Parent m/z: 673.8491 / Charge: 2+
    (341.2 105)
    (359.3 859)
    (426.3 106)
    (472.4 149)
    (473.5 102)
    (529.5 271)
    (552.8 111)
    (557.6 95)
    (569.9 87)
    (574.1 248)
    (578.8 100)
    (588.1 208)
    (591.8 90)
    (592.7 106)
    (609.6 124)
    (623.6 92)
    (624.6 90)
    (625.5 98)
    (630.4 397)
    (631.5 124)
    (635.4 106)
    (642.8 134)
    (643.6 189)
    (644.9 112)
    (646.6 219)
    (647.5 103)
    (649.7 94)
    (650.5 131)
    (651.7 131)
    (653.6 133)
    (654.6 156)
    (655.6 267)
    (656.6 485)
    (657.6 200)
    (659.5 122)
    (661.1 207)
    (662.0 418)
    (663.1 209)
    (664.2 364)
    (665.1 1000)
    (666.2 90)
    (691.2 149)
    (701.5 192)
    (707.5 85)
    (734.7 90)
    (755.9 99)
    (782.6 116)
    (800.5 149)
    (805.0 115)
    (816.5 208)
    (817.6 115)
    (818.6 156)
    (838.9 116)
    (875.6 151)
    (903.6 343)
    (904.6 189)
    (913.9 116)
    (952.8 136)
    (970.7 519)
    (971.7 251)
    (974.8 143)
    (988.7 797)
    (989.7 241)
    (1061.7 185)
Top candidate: ATLSASDATGLPSR
Assignment confidence: confident
Elemental formula: C55H95N17O22
Precursor error: -0.1 ppm
Matched intensity: 54%
Bonds covered: 10 of 13
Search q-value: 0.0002
Source protein: Dynamin GTPase (SELMODRAFT_437242, D8QPL2)
Protein positions: 750-763
Order not shown by the fragments: A1-T2, P12-R14
Fragment ions:
mz,ion
359.3,y3
472.4,y4
529.5,y5
630.4,y6
701.5,y7
816.5,y8
903.6,y9
974.8,y10
1061.7,y11
588.1,y12(2+)
646.6,b7
818.6,b9
875.6,b10
988.7,b11
426.3,b5-H2O
800.5,b9-H2O
970.7,b11-H2O
665.1,parent-H2O(2+)
631.5,y6 13C
647.5,b7 13C
817.6,y8 13C
904.6,y9 13C
971.7,b11-H2O 13C
989.7,b11 13C

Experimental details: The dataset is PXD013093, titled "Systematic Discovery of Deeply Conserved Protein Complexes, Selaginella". organism=Selaginella moellendorffii. Sample details: run type: fraction series; material: green tissue; extract: native protein extract, size exclusion chromatography; fraction: SEC fraction 05. Digestion enzyme: trypsin. Recorded on Orbitrap Fusion Lumos. Fragment masses are of low resolution, good to about 0.5 m/z.